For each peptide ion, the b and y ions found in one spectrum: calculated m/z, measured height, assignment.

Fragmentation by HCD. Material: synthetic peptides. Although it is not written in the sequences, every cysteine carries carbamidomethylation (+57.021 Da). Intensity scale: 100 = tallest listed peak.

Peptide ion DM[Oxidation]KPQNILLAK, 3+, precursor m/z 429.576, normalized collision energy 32
147.113	68	y1
166.121	2	y3^2+
218.150	94	y2
222.663	4	y4^2+
263.070	16	b2
279.205	2	y5^2+
331.234	77	y3
365.663	3	b6^2+
391.165	4	b3
422.205	3	b7^2+
444.318	100	y4
448.782	12	y8^2+
512.829	22	y9^2+
557.402	18	y5
586.347	2	y10^2+
616.276	7	b5
671.445	13	y6
730.319	15	b6
799.504	3	y7
843.403	7	b7
896.556	13	y8
956.487	3	b8

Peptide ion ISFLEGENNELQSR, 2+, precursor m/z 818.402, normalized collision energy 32
175.119	8	y1
201.123	11	b2
262.151	16	y2
348.192	25	b3
390.210	18	y3
461.276	3	b4
503.294	17	y4
590.318	3	b5
632.336	8	y5
644.810	2	y11^2+
746.379	11	y6
860.422	29	y7
989.465	15	y8
1046.486	100	y9
1175.529	75	y10
1288.613	25	y11
1435.681	9	y12
1522.713	5	y13

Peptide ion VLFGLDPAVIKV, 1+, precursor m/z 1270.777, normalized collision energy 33
213.160	21	b2
246.181	23	y2
359.265	17	y3
417.250	15	b4
530.334	20	b5
626.424	100	y6
645.361	40	b6
813.451	47	b8
912.519	33	b9
1058.625	14	y10

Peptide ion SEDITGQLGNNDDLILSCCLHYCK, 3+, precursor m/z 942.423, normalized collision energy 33
147.113	4	y1
217.082	33	b2
307.143	17	y2
332.109	100	b3
445.193	9	b4
470.207	17	y3
520.709	1	y7^2+
546.241	10	b5
564.225	3	y8^2+
603.262	1	b6
607.266	19	y4
620.767	3	y9^2+
677.309	1	y10^2+
720.350	5	y5
731.321	4	b7
844.405	3	b8
880.380	6	y6
991.432	3	y16^2+
1040.411	9	y7
1047.974	3	y17^2+
1127.443	26	y8
1140.514	2	y19^2+
1191.038	2	y20^2+
1240.527	26	y9
1353.611	11	y10
1466.695	3	y11
1581.722	2	y12

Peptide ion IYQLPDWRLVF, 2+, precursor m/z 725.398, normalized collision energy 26
166.086	3	y1
265.155	2	y2
277.155	16	b2
405.213	85	b3
466.753	6	y7^2+
518.297	19	b4
523.295	2	y8^2+
534.340	3	y4
536.782	3	b8^2+
587.324	6	y9^2+
593.324	10	b9^2+
615.350	1	b5
642.859	6	b10^2+
668.856	3	y10^2+
720.419	16	y5
730.377	1	b6
835.446	3	y6
916.456	1	b7
932.499	100	y7
1045.583	21	y8
1072.557	1	b8
1173.641	12	y9
1185.641	3	b9
1284.710	1	b10
1336.705	2	y10

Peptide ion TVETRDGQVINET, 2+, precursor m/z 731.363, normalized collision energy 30
120.066	7	y1
201.123	40	b2
249.108	14	y2
330.166	6	b3
363.151	30	y3
431.214	1	b4
444.215	18	b8^2+
476.235	9	y4
493.749	24	b9^2+
550.291	5	b10^2+
575.304	2	y5
587.315	11	b5
607.312	5	b11^2+
671.833	28	b12^2+
702.342	8	b6
759.363	6	b7
760.384	1	y7
887.422	54	b8
986.490	100	b9
1031.512	3	y9
1099.574	98	b10
1132.559	9	y10
1213.617	29	b11
1261.602	21	y11
1342.660	2	b12

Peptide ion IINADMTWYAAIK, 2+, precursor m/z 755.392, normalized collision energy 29
147.113	20	y1
227.175	53	b2
260.197	14	y2
331.234	11	y3
341.218	26	b3
402.271	16	y4
412.255	5	b4
527.282	6	b5
565.334	18	y5
642.308	4	y11^2+
751.414	18	y6
852.461	34	y7
983.502	24	y8
1098.529	44	y9
1169.566	33	y10
1179.550	7	b10
1283.609	100	y11
1396.693	6	y12

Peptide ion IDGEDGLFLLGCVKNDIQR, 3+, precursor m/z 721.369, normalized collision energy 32
175.119	15	y1
229.118	51	b2
286.140	40	b3
303.178	8	y2
415.182	7	b4
416.262	31	y3
436.751	2	y7^2+
516.766	6	y8^2+
530.209	3	b5
531.289	10	y4
545.277	28	y9^2+
587.231	10	b6
601.819	35	y10^2+
645.331	27	y5
658.361	35	y11^2+
700.315	2	b7
731.895	65	y12^2+
773.426	28	y6
788.437	12	y13^2+
816.948	39	y14^2+
847.383	6	b8
872.495	17	y7
874.462	38	y15^2+
930.464	2	b17^2+
938.983	6	y16^2+
960.467	3	b9
967.494	48	y17^2+
1025.007	46	y18^2+
1032.526	17	y8
1089.547	100	y9
1202.631	53	y10
1315.715	24	y11
1462.783	18	y12
1632.889	1	y14

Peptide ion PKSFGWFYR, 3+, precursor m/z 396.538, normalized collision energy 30
157.097	1	b3^2+
175.119	24	y1
226.155	9	b2
243.129	6	y3^2+
313.187	3	b3
336.169	1	y4^2+
338.182	77	y2
352.182	4	b6^2+
460.255	1	b4
485.251	100	y3
517.277	4	b5
545.777	2	y8^2+
671.330	10	y4
703.356	4	b6
728.352	6	y5
875.420	2	y6
962.452	3	y7

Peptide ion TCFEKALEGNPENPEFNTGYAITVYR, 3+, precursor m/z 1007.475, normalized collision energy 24
175.119	13	y1
262.086	26	b2
338.182	17	y2
409.154	9	b3
437.251	16	y3
538.298	50	y4
575.763	10	b10^2+
651.382	20	y5
688.811	8	b12^2+
722.420	30	y6
737.329	17	b6
745.833	8	b13^2+
765.883	100	y13^2+
822.904	20	y14^2+
850.413	32	b7
885.483	16	y7
935.952	55	y16^2+
942.504	65	y8
979.455	76	b8
1036.477	8	b9
1039.960	8	b18^2+
1043.552	45	y9
1150.520	77	b10
1157.595	51	y10
1304.663	40	y11
1376.615	24	b12
1380.169	10	y24^2+
1490.658	47	b13
1530.759	87	y13
1644.802	16	y14

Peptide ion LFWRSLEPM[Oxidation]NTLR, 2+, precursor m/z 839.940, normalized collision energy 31
175.119	44	y1
261.160	10	b2
288.203	6	y2
389.251	4	y3
495.258	5	y8^2+
503.294	9	y4
603.340	20	b4
690.372	5	b5
709.864	4	y11^2+
747.382	57	y6
783.398	6	y12^2+
803.456	12	b6
876.424	7	y7
932.499	100	b7
989.508	5	y8
1076.541	20	y9
1176.587	4	b9
1391.678	5	b11
1504.762	7	b12